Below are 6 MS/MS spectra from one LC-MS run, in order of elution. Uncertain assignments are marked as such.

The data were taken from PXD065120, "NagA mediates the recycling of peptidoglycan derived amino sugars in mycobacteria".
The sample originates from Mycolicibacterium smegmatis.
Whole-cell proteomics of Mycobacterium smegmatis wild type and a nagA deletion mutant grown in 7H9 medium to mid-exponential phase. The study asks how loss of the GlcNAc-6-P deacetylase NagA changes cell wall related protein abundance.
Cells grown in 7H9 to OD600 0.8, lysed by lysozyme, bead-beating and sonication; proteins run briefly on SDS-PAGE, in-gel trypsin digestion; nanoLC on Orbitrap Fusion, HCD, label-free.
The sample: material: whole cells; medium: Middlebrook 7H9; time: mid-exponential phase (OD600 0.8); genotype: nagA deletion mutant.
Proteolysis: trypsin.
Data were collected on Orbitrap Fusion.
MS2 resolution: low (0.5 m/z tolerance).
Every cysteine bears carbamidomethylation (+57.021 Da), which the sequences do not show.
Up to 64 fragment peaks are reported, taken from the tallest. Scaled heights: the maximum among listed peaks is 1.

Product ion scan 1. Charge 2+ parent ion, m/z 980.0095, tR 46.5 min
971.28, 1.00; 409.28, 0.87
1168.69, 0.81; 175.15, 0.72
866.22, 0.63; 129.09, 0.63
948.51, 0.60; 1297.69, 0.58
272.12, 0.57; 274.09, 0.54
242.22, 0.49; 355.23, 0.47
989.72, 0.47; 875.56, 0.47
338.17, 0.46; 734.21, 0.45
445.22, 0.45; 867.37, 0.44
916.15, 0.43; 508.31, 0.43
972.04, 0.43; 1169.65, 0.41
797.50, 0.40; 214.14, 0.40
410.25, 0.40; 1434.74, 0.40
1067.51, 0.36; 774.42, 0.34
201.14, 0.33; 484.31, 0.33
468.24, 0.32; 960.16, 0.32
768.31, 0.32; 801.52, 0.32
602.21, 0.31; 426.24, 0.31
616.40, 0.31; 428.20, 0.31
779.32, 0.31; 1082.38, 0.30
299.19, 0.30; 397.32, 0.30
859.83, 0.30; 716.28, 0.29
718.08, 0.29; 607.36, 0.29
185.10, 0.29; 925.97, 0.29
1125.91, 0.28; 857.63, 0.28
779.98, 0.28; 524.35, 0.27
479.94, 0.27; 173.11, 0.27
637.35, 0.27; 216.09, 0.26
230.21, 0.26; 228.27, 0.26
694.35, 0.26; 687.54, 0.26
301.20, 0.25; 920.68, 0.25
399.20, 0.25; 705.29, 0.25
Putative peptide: QLLAVHETAEEMVVHPR, almost certain, 99%
Ion assignments:
971.28, 1.00 (p-H2O^2); 409.28, 0.87 (y3)
1168.69, 0.81 (y10); 175.15, 0.72 (y1)
866.22, 0.63 (n/a); 129.09, 0.63 (n/a)
948.51, 0.60 (n/a); 1297.69, 0.58 (y11)
272.12, 0.57 (y2); 274.09, 0.54 (n/a)
242.22, 0.49 (b2); 355.23, 0.47 (b3)
989.72, 0.47 (n/a); 875.56, 0.47 (n/a)
338.17, 0.46 (n/a); 734.21, 0.45 (n/a)
445.22, 0.45 (n/a); 867.37, 0.44 (n/a)
916.15, 0.43 (y16^2); 508.31, 0.43 (y4)
972.04, 0.43 (n/a); 1169.65, 0.41 (y10 M+1)
797.50, 0.40 (n/a); 214.14, 0.40 (a2)
410.25, 0.40 (n/a); 1434.74, 0.40 (y12)
1067.51, 0.36 (y9); 774.42, 0.34 (b7-NH3)
201.14, 0.33 (n/a); 484.31, 0.33 (n/a)
468.24, 0.32 (n/a); 960.16, 0.32 (n/a)
768.31, 0.32 (n/a); 801.52, 0.32 (n/a)
602.21, 0.31 (n/a); 426.24, 0.31 (b4)
616.40, 0.31 (n/a); 428.20, 0.31 (n/a)
779.32, 0.31 (n/a); 1082.38, 0.30 (n/a)
299.19, 0.30 (n/a); 397.32, 0.30 (n/a)
859.83, 0.30 (n/a); 716.28, 0.29 (n/a)
718.08, 0.29 (y12^2); 607.36, 0.29 (y5)
185.10, 0.29 (n/a); 925.97, 0.29 (n/a)
1125.91, 0.28 (n/a); 857.63, 0.28 (n/a)
779.98, 0.28 (n/a); 524.35, 0.27 (n/a)
479.94, 0.27 (n/a); 173.11, 0.27 (n/a)
637.35, 0.27 (n/a); 216.09, 0.26 (n/a)
230.21, 0.26 (n/a); 228.27, 0.26 (n/a)
694.35, 0.26 (n/a); 687.54, 0.26 (n/a)
301.20, 0.25 (n/a); 920.68, 0.25 (n/a)
399.20, 0.25 (n/a); 705.29, 0.25 (n/a)

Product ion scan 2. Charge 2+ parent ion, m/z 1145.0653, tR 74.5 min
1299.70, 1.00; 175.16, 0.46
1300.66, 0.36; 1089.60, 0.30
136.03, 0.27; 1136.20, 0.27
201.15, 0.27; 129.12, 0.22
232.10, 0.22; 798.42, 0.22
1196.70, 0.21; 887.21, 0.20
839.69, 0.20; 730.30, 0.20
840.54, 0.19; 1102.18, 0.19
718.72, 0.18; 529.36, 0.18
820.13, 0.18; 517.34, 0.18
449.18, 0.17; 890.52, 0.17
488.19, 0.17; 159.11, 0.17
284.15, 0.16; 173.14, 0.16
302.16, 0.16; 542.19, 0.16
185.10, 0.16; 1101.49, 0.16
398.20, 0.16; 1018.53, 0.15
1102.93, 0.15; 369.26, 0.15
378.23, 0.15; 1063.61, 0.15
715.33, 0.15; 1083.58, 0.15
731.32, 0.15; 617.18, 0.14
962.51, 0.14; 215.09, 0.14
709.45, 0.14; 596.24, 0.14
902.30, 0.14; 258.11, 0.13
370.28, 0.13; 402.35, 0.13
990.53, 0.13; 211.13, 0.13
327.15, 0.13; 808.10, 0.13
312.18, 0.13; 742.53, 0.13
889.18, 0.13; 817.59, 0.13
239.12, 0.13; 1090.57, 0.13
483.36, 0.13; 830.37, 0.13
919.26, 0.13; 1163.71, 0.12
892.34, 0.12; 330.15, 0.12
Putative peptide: FTEAFGVTHPIAQGGMQWVGR, almost certain, 99%
Ion assignments:
1299.70, 1.00 (y12); 175.16, 0.46 (y1)
1300.66, 0.36 (y12 M+1); 1089.60, 0.30 (y10)
136.03, 0.27 (n/a); 1136.20, 0.27 (p-H2O^2)
201.15, 0.27 (n/a); 129.12, 0.22 (n/a)
232.10, 0.22 (y2); 798.42, 0.22 (n/a)
1196.70, 0.21 (n/a); 887.21, 0.20 (n/a)
839.69, 0.20 (n/a); 730.30, 0.20 (n/a)
840.54, 0.19 (n/a); 1102.18, 0.19 (n/a)
718.72, 0.18 (n/a); 529.36, 0.18 (n/a)
820.13, 0.18 (n/a); 517.34, 0.18 (y4)
449.18, 0.17 (b4); 890.52, 0.17 (y8)
488.19, 0.17 (n/a); 159.11, 0.17 (Imm-W)
284.15, 0.16 (n/a); 173.14, 0.16 (n/a)
302.16, 0.16 (n/a); 542.19, 0.16 (n/a)
185.10, 0.16 (n/a); 1101.49, 0.16 (n/a)
398.20, 0.16 (n/a); 1018.53, 0.15 (y9)
1102.93, 0.15 (n/a); 369.26, 0.15 (n/a)
378.23, 0.15 (b3); 1063.61, 0.15 (n/a)
715.33, 0.15 (n/a); 1083.58, 0.15 (n/a)
731.32, 0.15 (n/a); 617.18, 0.14 (n/a)
962.51, 0.14 (a9); 215.09, 0.14 (n/a)
709.45, 0.14 (n/a); 596.24, 0.14 (b5)
902.30, 0.14 (n/a); 258.11, 0.13 (n/a)
370.28, 0.13 (n/a); 402.35, 0.13 (n/a)
990.53, 0.13 (b9); 211.13, 0.13 (n/a)
327.15, 0.13 (n/a); 808.10, 0.13 (n/a)
312.18, 0.13 (n/a); 742.53, 0.13 (n/a)
889.18, 0.13 (n/a); 817.59, 0.13 (n/a)
239.12, 0.13 (n/a); 1090.57, 0.13 (y10 M+1)
483.36, 0.13 (n/a); 830.37, 0.13 (n/a)
919.26, 0.13 (n/a); 1163.71, 0.12 (n/a)
892.34, 0.12 (n/a); 330.15, 0.12 (n/a)

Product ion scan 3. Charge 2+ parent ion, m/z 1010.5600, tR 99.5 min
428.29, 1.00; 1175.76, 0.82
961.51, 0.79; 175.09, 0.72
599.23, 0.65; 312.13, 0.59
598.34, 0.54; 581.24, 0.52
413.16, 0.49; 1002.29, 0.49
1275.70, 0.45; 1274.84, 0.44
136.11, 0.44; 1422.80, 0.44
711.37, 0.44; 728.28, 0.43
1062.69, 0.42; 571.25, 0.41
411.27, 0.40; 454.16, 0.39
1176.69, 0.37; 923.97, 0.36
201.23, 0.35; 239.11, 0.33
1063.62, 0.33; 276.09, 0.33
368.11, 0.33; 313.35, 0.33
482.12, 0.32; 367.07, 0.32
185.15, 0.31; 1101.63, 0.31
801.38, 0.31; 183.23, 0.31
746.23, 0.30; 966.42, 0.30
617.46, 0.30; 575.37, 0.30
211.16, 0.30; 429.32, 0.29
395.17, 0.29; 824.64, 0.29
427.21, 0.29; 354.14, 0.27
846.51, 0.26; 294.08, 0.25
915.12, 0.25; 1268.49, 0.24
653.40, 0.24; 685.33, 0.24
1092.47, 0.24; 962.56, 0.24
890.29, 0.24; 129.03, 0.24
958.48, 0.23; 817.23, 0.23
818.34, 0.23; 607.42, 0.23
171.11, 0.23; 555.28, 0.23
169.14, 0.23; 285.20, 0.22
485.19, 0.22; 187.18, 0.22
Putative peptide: SSHTWFVLTHLLGLPGVR, almost certain, 99%
Ion assignments:
428.29, 1.00 (y4); 1175.76, 0.82 (y11)
961.51, 0.79 (y9); 175.09, 0.72 (y1 or b2)
599.23, 0.65 (b5); 312.13, 0.59 (b3)
598.34, 0.54 (y6); 581.24, 0.52 (b5-H2O)
413.16, 0.49 (b4); 1002.29, 0.49 (n/a)
1275.70, 0.45 (n/a); 1274.84, 0.44 (y12)
136.11, 0.44 (n/a); 1422.80, 0.44 (b12)
711.37, 0.44 (y7); 728.28, 0.43 (b6-H2O)
1062.69, 0.42 (y10); 571.25, 0.41 (a5)
411.27, 0.40 (n/a); 454.16, 0.39 (n/a)
1176.69, 0.37 (y11 M+1); 923.97, 0.36 (n/a)
201.23, 0.35 (n/a); 239.11, 0.33 (n/a)
1063.62, 0.33 (y10 M+1); 276.09, 0.33 (n/a)
368.11, 0.33 (n/a); 313.35, 0.33 (n/a)
482.12, 0.32 (n/a); 367.07, 0.32 (n/a)
185.15, 0.31 (n/a); 1101.63, 0.31 (n/a)
801.38, 0.31 (n/a); 183.23, 0.31 (n/a)
746.23, 0.30 (b6); 966.42, 0.30 (n/a)
617.46, 0.30 (n/a); 575.37, 0.30 (n/a)
211.16, 0.30 (n/a); 429.32, 0.29 (y4 M+1)
395.17, 0.29 (b4-H2O); 824.64, 0.29 (y8)
427.21, 0.29 (n/a); 354.14, 0.27 (n/a)
846.51, 0.26 (n/a); 294.08, 0.25 (b3-H2O)
915.12, 0.25 (n/a); 1268.49, 0.24 (n/a)
653.40, 0.24 (n/a); 685.33, 0.24 (n/a)
1092.47, 0.24 (n/a); 962.56, 0.24 (y9 M+1)
890.29, 0.24 (n/a); 129.03, 0.24 (n/a)
958.48, 0.23 (b8); 817.23, 0.23 (n/a)
818.34, 0.23 (n/a); 607.42, 0.23 (n/a)
171.11, 0.23 (n/a); 555.28, 0.23 (n/a)
169.14, 0.23 (n/a); 285.20, 0.22 (n/a)
485.19, 0.22 (n/a); 187.18, 0.22 (n/a)

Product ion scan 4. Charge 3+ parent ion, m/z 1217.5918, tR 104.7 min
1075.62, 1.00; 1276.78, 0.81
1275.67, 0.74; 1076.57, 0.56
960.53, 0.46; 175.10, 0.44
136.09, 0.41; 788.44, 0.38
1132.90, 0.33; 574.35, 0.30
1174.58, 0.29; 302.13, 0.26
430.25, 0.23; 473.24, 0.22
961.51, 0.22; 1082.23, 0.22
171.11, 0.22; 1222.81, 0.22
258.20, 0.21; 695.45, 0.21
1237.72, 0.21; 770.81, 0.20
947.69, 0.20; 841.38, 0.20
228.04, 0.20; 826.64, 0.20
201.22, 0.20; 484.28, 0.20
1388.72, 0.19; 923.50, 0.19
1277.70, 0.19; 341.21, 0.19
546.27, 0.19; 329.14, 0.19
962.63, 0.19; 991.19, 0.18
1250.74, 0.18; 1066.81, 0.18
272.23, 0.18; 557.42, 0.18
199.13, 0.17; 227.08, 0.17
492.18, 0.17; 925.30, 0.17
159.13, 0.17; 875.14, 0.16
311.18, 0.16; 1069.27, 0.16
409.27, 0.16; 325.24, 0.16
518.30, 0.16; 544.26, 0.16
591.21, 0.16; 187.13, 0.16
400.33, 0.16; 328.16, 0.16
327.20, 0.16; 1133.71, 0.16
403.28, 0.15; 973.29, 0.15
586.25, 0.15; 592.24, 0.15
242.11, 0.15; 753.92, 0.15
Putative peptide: TSYFADHTWLGDEQVADNVLITVDGDTITAVQR, highly likely, 90%
Ion assignments:
1075.62, 1.00 (y10 or b19^2); 1276.78, 0.81 (n/a)
1275.67, 0.74 (y12); 1076.57, 0.56 (n/a)
960.53, 0.46 (y9); 175.10, 0.44 (y1)
136.09, 0.41 (Imm-Y); 788.44, 0.38 (y7)
1132.90, 0.33 (n/a); 574.35, 0.30 (y5)
1174.58, 0.29 (y11); 302.13, 0.26 (n/a)
430.25, 0.23 (n/a); 473.24, 0.22 (y4)
961.51, 0.22 (y9 M+1); 1082.23, 0.22 (n/a)
171.11, 0.22 (b2-H2O); 1222.81, 0.22 (n/a)
258.20, 0.21 (n/a); 695.45, 0.21 (n/a)
1237.72, 0.21 (n/a); 770.81, 0.20 (n/a)
947.69, 0.20 (n/a); 841.38, 0.20 (n/a)
228.04, 0.20 (n/a); 826.64, 0.20 (b14^2)
201.22, 0.20 (n/a); 484.28, 0.20 (n/a)
1388.72, 0.19 (y13); 923.50, 0.19 (b8)
1277.70, 0.19 (n/a); 341.21, 0.19 (n/a)
546.27, 0.19 (n/a); 329.14, 0.19 (n/a)
962.63, 0.19 (n/a); 991.19, 0.18 (n/a)
1250.74, 0.18 (n/a); 1066.81, 0.18 (n/a)
272.23, 0.18 (n/a); 557.42, 0.18 (n/a)
199.13, 0.17 (n/a); 227.08, 0.17 (n/a)
492.18, 0.17 (n/a); 925.30, 0.17 (n/a)
159.13, 0.17 (Imm-W); 875.14, 0.16 (n/a)
311.18, 0.16 (n/a); 1069.27, 0.16 (n/a)
409.27, 0.16 (n/a); 325.24, 0.16 (n/a)
518.30, 0.16 (n/a); 544.26, 0.16 (n/a)
591.21, 0.16 (n/a); 187.13, 0.16 (n/a)
400.33, 0.16 (n/a); 328.16, 0.16 (n/a)
327.20, 0.16 (n/a); 1133.71, 0.16 (n/a)
403.28, 0.15 (n/a); 973.29, 0.15 (n/a)
586.25, 0.15 (n/a); 592.24, 0.15 (n/a)
242.11, 0.15 (n/a); 753.92, 0.15 (n/a)

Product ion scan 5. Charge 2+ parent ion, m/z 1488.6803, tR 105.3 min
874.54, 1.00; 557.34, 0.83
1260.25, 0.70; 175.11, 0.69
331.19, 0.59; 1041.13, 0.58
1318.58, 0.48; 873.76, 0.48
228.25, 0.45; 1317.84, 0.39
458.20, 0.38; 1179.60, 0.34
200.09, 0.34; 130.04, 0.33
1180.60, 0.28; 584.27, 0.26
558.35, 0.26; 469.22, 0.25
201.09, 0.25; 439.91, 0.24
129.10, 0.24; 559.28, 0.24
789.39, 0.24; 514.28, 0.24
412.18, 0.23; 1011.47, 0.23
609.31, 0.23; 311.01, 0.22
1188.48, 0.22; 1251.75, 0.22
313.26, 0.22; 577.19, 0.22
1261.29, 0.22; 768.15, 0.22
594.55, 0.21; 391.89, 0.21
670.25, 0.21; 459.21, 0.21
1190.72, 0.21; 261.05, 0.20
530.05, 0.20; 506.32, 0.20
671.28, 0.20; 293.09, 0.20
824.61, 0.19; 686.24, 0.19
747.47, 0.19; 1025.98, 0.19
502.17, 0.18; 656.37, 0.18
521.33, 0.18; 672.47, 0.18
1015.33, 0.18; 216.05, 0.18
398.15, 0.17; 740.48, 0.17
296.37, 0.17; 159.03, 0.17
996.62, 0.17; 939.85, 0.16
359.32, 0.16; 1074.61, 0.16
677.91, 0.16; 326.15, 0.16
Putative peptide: NIDDFYEAFDVTENDELFLEPERR, highly likely, 90%
Ion assignments:
874.54, 1.00 (n/a); 557.34, 0.83 (y4)
1260.25, 0.70 (y20^2); 175.11, 0.69 (y1)
331.19, 0.59 (y2); 1041.13, 0.58 (n/a)
1318.58, 0.48 (n/a); 873.76, 0.48 (y14^2)
228.25, 0.45 (b2); 1317.84, 0.39 (y21^2)
458.20, 0.38 (b4); 1179.60, 0.34 (n/a)
200.09, 0.34 (a2); 130.04, 0.33 (n/a)
1180.60, 0.28 (n/a); 584.27, 0.26 (n/a)
558.35, 0.26 (y4 M+1); 469.22, 0.25 (n/a)
201.09, 0.25 (n/a); 439.91, 0.24 (n/a)
129.10, 0.24 (n/a); 559.28, 0.24 (n/a)
789.39, 0.24 (n/a); 514.28, 0.24 (n/a)
412.18, 0.23 (n/a); 1011.47, 0.23 (n/a)
609.31, 0.23 (n/a); 311.01, 0.22 (n/a)
1188.48, 0.22 (n/a); 1251.75, 0.22 (n/a)
313.26, 0.22 (y2-H2O); 577.19, 0.22 (a5)
1261.29, 0.22 (n/a); 768.15, 0.22 (n/a)
594.55, 0.21 (n/a); 391.89, 0.21 (n/a)
670.25, 0.21 (n/a); 459.21, 0.21 (n/a)
1190.72, 0.21 (n/a); 261.05, 0.20 (n/a)
530.05, 0.20 (n/a); 506.32, 0.20 (n/a)
671.28, 0.20 (n/a); 293.09, 0.20 (n/a)
824.61, 0.19 (y13^2); 686.24, 0.19 (y5)
747.47, 0.19 (n/a); 1025.98, 0.19 (n/a)
502.17, 0.18 (n/a); 656.37, 0.18 (n/a)
521.33, 0.18 (n/a); 672.47, 0.18 (n/a)
1015.33, 0.18 (n/a); 216.05, 0.18 (n/a)
398.15, 0.17 (n/a); 740.48, 0.17 (n/a)
296.37, 0.17 (n/a); 159.03, 0.17 (n/a)
996.62, 0.17 (n/a); 939.85, 0.16 (n/a)
359.32, 0.16 (n/a); 1074.61, 0.16 (n/a)
677.91, 0.16 (n/a); 326.15, 0.16 (b3-NH3)

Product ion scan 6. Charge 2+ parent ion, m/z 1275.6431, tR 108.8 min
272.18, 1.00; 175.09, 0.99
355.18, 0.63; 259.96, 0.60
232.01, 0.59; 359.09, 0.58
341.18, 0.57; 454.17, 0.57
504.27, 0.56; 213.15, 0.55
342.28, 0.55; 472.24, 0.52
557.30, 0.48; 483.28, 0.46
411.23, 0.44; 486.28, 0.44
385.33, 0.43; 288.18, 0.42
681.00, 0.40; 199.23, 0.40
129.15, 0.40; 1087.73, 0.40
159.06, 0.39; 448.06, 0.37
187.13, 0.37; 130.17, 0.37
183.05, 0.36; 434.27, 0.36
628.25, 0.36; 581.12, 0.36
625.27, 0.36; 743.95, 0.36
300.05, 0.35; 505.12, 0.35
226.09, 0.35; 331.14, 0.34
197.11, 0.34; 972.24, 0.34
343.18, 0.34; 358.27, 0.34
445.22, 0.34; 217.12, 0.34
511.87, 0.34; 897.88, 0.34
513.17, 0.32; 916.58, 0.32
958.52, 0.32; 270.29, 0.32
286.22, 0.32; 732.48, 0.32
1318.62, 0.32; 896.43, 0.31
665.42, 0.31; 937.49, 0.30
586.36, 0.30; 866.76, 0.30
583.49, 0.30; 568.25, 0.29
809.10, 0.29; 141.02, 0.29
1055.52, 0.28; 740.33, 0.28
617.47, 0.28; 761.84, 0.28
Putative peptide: SGDVILTM[+15.9949]GAGDVTMLGGEILSELR, more likely than not, 75% or SGDVILTMGAGDVTM[+15.9949]LGGEILSELR, less likely, 10%
Localization is not certain.
Ion assignments (best match):
272.18, 1.00 (n/a); 175.09, 0.99 (y1)
355.18, 0.63 (n/a); 259.96, 0.60 (b3)
232.01, 0.59 (a3); 359.09, 0.58 (b4)
341.18, 0.57 (n/a); 454.17, 0.57 (b5-H2O)
504.27, 0.56 (y4); 213.15, 0.55 (n/a)
342.28, 0.55 (n/a); 472.24, 0.52 (b5)
557.30, 0.48 (n/a); 483.28, 0.46 (n/a)
411.23, 0.44 (n/a); 486.28, 0.44 (n/a)
385.33, 0.43 (n/a); 288.18, 0.42 (y2)
681.00, 0.40 (n/a); 199.23, 0.40 (n/a)
129.15, 0.40 (n/a); 1087.73, 0.40 (n/a)
159.06, 0.39 (n/a); 448.06, 0.37 (n/a)
187.13, 0.37 (n/a); 130.17, 0.37 (n/a)
183.05, 0.36 (n/a); 434.27, 0.36 (n/a)
628.25, 0.36 (n/a); 581.12, 0.36 (n/a)
625.27, 0.36 (n/a); 743.95, 0.36 (n/a)
300.05, 0.35 (n/a); 505.12, 0.35 (n/a)
226.09, 0.35 (n/a); 331.14, 0.34 (n/a)
197.11, 0.34 (n/a); 972.24, 0.34 (n/a)
343.18, 0.34 (n/a); 358.27, 0.34 (n/a)
445.22, 0.34 (n/a); 217.12, 0.34 (n/a)
511.87, 0.34 (n/a); 897.88, 0.34 (n/a)
513.17, 0.32 (n/a); 916.58, 0.32 (y8)
958.52, 0.32 (n/a); 270.29, 0.32 (n/a)
286.22, 0.32 (n/a); 732.48, 0.32 (n/a)
1318.62, 0.32 (y12); 896.43, 0.31 (n/a)
665.42, 0.31 (n/a); 937.49, 0.30 (n/a)
586.36, 0.30 (n/a); 866.76, 0.30 (n/a)
583.49, 0.30 (n/a); 568.25, 0.29 (b6-NH3)
809.10, 0.29 (n/a); 141.02, 0.29 (n/a)
1055.52, 0.28 (n/a); 740.33, 0.28 (n/a)
617.47, 0.28 (y5); 761.84, 0.28 (n/a)